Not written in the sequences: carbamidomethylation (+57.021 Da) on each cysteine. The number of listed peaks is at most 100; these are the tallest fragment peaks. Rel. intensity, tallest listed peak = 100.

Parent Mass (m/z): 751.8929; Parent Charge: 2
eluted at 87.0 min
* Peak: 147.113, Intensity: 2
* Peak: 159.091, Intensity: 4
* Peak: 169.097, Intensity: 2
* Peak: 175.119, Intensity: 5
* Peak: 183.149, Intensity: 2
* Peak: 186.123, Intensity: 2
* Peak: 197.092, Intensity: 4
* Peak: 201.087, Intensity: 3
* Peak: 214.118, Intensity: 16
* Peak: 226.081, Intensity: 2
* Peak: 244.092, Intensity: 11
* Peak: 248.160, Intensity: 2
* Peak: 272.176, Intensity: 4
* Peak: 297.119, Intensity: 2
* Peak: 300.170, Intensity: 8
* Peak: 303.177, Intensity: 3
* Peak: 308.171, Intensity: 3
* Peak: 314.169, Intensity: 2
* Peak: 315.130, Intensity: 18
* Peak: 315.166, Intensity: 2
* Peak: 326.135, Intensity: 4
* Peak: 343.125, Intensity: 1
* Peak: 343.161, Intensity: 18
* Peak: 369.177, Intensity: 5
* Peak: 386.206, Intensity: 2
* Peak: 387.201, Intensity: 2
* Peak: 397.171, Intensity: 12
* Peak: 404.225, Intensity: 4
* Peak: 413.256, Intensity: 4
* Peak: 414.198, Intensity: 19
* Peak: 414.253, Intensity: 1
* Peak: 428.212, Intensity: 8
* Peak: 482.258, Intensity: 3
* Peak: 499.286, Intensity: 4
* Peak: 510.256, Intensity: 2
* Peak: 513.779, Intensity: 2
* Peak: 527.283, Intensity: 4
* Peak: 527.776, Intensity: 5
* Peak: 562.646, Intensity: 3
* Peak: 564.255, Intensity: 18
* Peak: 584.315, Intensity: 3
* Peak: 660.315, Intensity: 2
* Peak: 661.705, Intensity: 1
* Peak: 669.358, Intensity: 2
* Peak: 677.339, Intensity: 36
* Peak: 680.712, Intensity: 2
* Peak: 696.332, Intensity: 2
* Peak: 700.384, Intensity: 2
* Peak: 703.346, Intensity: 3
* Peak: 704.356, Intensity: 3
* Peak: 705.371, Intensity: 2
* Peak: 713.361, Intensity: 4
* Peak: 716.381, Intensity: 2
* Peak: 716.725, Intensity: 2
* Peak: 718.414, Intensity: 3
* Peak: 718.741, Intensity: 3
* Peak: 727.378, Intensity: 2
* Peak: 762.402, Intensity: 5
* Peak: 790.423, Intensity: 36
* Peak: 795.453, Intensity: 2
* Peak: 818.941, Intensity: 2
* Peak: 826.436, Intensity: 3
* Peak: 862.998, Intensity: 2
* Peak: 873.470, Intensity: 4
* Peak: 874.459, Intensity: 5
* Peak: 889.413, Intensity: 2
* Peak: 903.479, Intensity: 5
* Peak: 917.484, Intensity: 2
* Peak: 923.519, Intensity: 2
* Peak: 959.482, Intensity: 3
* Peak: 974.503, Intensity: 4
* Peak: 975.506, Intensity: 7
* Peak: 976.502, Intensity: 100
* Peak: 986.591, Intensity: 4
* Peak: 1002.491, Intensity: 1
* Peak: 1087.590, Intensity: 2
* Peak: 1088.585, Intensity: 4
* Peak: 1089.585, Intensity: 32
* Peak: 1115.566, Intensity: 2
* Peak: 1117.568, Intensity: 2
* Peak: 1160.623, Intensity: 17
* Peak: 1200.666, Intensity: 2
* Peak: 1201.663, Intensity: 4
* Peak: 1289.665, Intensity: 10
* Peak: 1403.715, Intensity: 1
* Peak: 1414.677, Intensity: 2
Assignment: VNQ[Deamidated]AIWLLCTGAR 0.99
Mods: deamidation on Q3
Elemental formula: C66H107N19O19S
Precursor error: +0.1 ppm
Explained intensity: 77%
Taxon: Homo sapiens
Precursor neutral mass: 1501.771 Da
Annotation: imm. W = 159.091, y1 = 175.119, a2 = 186.123, b2-NH3 = 197.092, internal Q[Deamidated]A = 201.087, b2 = 214.118, internal NQ[Deamidated] = 244.092, internal IW-CO = 272.176, internal IW = 300.170, y3 = 303.177, internal Q[Deamidated]AI = 314.169, internal NQ[Deamidated]A = 315.130, a3 = 315.166, b3-NH3 = 326.135, b3 = 343.161, a4 = 386.206, y4-NH3 = 387.201, b4-NH3 = 397.171, y4 = 404.225, internal IWL = 413.256, b4 = 414.198, internal NQ[Deamidated]AI = 428.212, a5 = 499.286, b5-NH3 = 510.256, b5 = 527.283, y5 = 564.255, y6-NH3 = 660.315, y6 = 677.339, b6-NH3 = 696.332, b6 = 713.361, y7 = 790.423, y8-NH3 = 959.482, y8 = 976.502, y9 = 1089.585, y10 = 1160.623, y11 = 1289.665, y12 = 1403.715

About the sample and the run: The sample originates from Homo sapiens. Conditions of this sample: strain: NB4; material: cells; medium: RPMI-1640; method: label-free nanoLC-MS/MS, Q Exactive, Top10 HCD. Proteolysis was carried out with trypsin. Fragmentation was done with HCD.